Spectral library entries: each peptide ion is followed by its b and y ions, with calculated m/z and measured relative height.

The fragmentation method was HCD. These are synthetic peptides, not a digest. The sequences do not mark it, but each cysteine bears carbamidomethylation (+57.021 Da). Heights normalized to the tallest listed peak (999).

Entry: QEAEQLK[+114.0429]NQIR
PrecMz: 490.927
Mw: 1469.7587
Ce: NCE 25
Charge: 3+
mz: [175.12, 258.11, 265.66, 288.20, 329.15, 386.72, 416.26, 443.27, 458.19, 471.24, 507.30, 530.30, 571.82, 586.25, 607.34, 671.86, 699.33, 772.44, 885.53, 1013.59]
intensity: [190, 110, 30, 200, 110, 480, 200, 270, 80, 20, 110, 999, 60, 70, 200, 30, 60, 180, 50, 10]
ann: ["y1", "b2", "y4++", "y2", "b3", "y5++", "y3", "y6++", "b4", "b7++", "y7++", "y4", "y8++", "b5", "y9++", "y10++", "b6", "y5", "y6", "y7"]

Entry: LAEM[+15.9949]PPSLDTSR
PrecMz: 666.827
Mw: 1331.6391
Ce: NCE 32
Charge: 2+
mz: [175.12, 185.13, 314.17, 363.20, 388.20, 436.73, 461.21, 510.24, 591.31, 678.34, 775.39, 855.43, 872.45, 1019.48, 1148.53]
intensity: [10, 160, 250, 80, 60, 480, 100, 70, 20, 40, 220, 30, 999, 40, 20]
ann: ["y1", "b2", "b3", "y3", "y7++", "y8++", "b4", "y9++", "y5", "y6", "y7", "b8", "y8", "y9", "y10"]

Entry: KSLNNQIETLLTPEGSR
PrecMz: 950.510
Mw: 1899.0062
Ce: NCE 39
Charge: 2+
mz: [175.12, 216.13, 262.15, 319.17, 329.22, 443.26, 448.22, 545.27, 557.30, 646.32, 685.36, 759.40, 872.48, 886.46, 973.53, 1102.57, 1141.62, 1215.66, 1343.72, 1457.76]
intensity: [639, 90, 70, 779, 190, 100, 60, 999, 130, 519, 110, 430, 320, 30, 559, 779, 40, 390, 130, 60]
ann: ["y1", "b2", "y2", "y3", "b3", "b4", "y4", "y5", "b5", "y6", "b6", "y7", "y8", "y16++", "y9", "y10", "b10", "y11", "y12", "y13"]

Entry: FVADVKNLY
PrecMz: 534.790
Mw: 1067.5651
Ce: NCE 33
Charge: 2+
mz: [182.08, 247.14, 295.17, 318.18, 409.21, 433.21, 532.28, 537.30, 636.37, 660.37, 751.40, 774.41, 822.44, 887.50, 921.50]
intensity: [310, 999, 50, 80, 50, 110, 50, 410, 370, 40, 190, 130, 829, 80, 80]
ann: ["y1", "b2", "y2", "b3", "y3", "b4", "b5", "y4", "y5", "b6", "y6", "b7", "y7", "b8", "y8"]

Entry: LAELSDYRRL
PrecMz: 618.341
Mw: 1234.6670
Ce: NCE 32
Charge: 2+
mz: [185.13, 314.17, 405.22, 461.76, 526.28, 552.79, 561.80, 607.37]
intensity: [120, 160, 60, 150, 70, 100, 999, 90]
ann: ["b2", "b3", "y6++", "y7++", "y8++", "b9++", "y9++", "y4"]

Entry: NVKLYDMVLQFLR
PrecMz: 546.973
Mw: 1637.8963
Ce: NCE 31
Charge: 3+
mz: [175.12, 282.17, 288.20, 338.71, 342.21, 367.20, 432.72, 435.27, 455.30, 482.25, 563.33, 618.36, 676.41, 733.39, 775.48, 864.43, 906.52, 963.50, 1076.58]
intensity: [90, 20, 60, 80, 30, 20, 30, 370, 40, 20, 759, 20, 999, 280, 170, 599, 20, 310, 20]
ann: ["y1", "y4++", "y2", "y5++", "b3", "b6++", "b7++", "y3", "b4", "b8++", "y4", "b5", "y5", "b6", "y6", "b7", "y7", "b8", "b9"]

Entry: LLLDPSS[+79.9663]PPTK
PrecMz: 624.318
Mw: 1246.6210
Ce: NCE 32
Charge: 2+
mz: [147.11, 227.18, 340.26, 345.21, 397.18, 442.27, 455.29, 696.30, 793.35, 908.38, 1021.46]
intensity: [160, 999, 40, 50, 410, 759, 110, 50, 869, 280, 330]
ann: ["y1", "b2", "b3", "y3", "y7++", "y4", "b4", "y6", "y7", "y8", "y9"]

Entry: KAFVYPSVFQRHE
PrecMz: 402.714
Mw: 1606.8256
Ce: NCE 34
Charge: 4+
mz: [148.06, 200.14, 285.12, 333.84, 347.21, 358.68, 408.21, 441.22, 446.28, 451.73, 500.25, 569.28, 581.79, 609.34, 716.35, 815.42, 902.45]
intensity: [130, 70, 120, 170, 150, 190, 130, 110, 999, 290, 559, 200, 10, 50, 400, 150, 240]
ann: ["y1", "b2", "y2", "y8+++", "b3", "y5++", "y6++", "y3", "b4", "y7++", "y8++", "y4", "y9++", "b5", "y5", "y6", "y7"]

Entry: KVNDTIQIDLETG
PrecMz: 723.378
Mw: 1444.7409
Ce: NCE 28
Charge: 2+
mz: [177.09, 306.13, 342.21, 400.22, 456.76, 457.24, 514.27, 558.29, 570.82, 635.34, 671.37, 685.86, 775.38, 799.43, 912.51, 1027.54, 1140.63, 1269.67]
intensity: [999, 136, 114, 204, 91, 136, 386, 114, 114, 68, 500, 159, 91, 636, 500, 999, 454, 409]
ann: ["y2", "y3", "b3", "b7++", "b8++", "b4", "b9++", "b5", "b10++", "b11++", "b6", "b12++", "y7", "b7", "b8", "b9", "b10", "b11"]

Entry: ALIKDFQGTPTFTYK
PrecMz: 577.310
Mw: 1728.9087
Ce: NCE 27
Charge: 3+
mz: [147.11, 185.13, 298.21, 310.18, 378.70, 408.73, 411.22, 429.22, 437.25, 487.77, 541.33, 558.29, 659.34, 688.40, 716.86, 756.39, 773.40, 816.46, 829.94, 857.44, 873.48, 914.46, 974.53, 1304.62]
intensity: [30, 210, 30, 30, 380, 50, 40, 40, 50, 40, 40, 60, 90, 60, 50, 999, 280, 70, 10, 40, 160, 180, 50, 20]
ann: ["y1", "b2", "b3", "y2", "y6++", "b7++", "y3", "y7++", "b8++", "b9++", "b5", "y4", "y5", "b6", "y12++", "y6", "y13++", "b7", "y14++", "y7", "b8", "y8", "b9", "y11"]